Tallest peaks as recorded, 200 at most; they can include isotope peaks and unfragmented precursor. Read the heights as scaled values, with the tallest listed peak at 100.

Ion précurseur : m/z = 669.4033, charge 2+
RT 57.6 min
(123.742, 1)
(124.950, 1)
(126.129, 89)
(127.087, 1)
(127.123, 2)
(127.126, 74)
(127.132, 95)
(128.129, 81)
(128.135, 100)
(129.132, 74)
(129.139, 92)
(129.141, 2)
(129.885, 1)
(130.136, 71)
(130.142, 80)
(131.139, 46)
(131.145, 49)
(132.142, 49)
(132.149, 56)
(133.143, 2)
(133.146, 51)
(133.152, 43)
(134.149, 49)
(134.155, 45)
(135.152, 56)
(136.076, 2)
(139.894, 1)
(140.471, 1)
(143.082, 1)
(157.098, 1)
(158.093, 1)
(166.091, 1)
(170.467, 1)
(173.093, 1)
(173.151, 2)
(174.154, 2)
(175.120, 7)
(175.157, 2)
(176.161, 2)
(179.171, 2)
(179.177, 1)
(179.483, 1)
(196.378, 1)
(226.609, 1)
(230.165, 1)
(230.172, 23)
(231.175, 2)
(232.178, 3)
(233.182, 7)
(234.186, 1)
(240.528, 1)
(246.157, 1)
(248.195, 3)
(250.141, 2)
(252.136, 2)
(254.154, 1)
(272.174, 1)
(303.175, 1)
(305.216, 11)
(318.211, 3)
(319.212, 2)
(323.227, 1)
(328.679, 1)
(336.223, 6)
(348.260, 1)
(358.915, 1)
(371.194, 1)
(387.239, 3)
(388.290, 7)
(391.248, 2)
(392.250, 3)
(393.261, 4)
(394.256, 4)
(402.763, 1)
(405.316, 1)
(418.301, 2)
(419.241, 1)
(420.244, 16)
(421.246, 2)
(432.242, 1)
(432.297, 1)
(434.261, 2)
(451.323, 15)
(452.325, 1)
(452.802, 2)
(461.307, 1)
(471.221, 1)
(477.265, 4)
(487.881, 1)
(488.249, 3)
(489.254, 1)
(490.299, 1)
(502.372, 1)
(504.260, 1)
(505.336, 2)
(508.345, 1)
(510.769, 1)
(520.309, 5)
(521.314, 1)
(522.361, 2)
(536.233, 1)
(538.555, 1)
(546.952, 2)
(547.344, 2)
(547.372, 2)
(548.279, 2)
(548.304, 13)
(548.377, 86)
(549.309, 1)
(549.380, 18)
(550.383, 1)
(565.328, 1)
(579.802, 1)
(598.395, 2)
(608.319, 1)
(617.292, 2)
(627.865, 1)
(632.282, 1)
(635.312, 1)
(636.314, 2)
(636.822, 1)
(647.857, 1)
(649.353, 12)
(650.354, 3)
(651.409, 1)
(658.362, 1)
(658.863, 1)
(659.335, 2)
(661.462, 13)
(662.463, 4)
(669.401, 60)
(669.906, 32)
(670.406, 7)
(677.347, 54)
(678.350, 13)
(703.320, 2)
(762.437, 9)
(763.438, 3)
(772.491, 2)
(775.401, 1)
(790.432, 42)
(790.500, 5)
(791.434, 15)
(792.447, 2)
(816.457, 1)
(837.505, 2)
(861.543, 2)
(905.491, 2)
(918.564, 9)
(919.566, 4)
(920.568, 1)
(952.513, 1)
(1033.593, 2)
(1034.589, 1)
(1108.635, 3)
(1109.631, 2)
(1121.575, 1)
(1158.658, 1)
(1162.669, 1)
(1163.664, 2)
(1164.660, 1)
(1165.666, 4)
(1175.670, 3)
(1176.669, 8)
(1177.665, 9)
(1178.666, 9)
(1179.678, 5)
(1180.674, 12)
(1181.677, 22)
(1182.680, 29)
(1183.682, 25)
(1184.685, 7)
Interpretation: (tmtpro)-DGAELPK(tmtpro)
Estimated confidence: very high, 99%
Not ruled out: -
Mods: a TMTpro tag on the N-terminus and a TMTpro tag on K7
Calculated mass: 1336.7848 Da
Error: +5.4 ppm
Backbone bonds with an ion: 6 of 6
Protein match: NF-kappa-B inhibitor-interacting Ras-like protein 2 (Nkiras2, Q9CR56)
Protein's organism: Mus musculus
Neutral mass: 1336.792 Da
Order not shown by the fragments: none
Peak labels: 128.135 tag reporter; 127.132 tag reporter; 129.139 tag reporter; 126.129 tag reporter; 548.377 y2; 128.129 tag reporter; 130.142 tag reporter; 127.126 tag reporter; 129.132 tag reporter; 130.136 tag reporter; 669.401 parent²⁺; 132.149 tag reporter; 135.152 tag reporter; 677.347 b4; 133.146 tag reporter; 134.149 tag reporter; 132.142 tag reporter; 131.145 tag reporter; 131.139 tag reporter; 134.155 tag reporter; 133.152 tag reporter; 790.432 b5; 669.906 parent²⁺+i; 549.380 y2+i; 420.244 b1; 451.323 y1; 791.434 b5+i; 678.350 b4+i; 661.462 y3; 548.304 b3; 649.353 a4; 305.216 tag ion; 918.564 y6; 762.437 a5; 670.406 parent²⁺+2i; 520.309 a3; 790.500 y4; 919.566 y6+i; 477.265 b2; 662.463 y3+i; 763.438 a5+i; 392.250 a1; 650.354 a4+i; 387.239 y4-NH3²⁺; 129.141 tag reporter; 127.123 tag reporter; 133.143 tag reporter; 772.491 y4-H2O; 861.543 y5; 659.335 b4-H2O; 421.246 b1+i; 549.309 b3+i; 521.314 a3+i; 452.325 y1+i; 920.568 y6+2i; 550.383 y2+2i; 371.194 internal GAEL

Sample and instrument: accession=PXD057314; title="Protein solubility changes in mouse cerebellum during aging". Source organism: Mus musculus. Sample details: run type: fraction series; material: cerebellum; fraction: 54. Digestion: trypsin. Instrument = Orbitrap Exploris 480; fragmentation = HCD.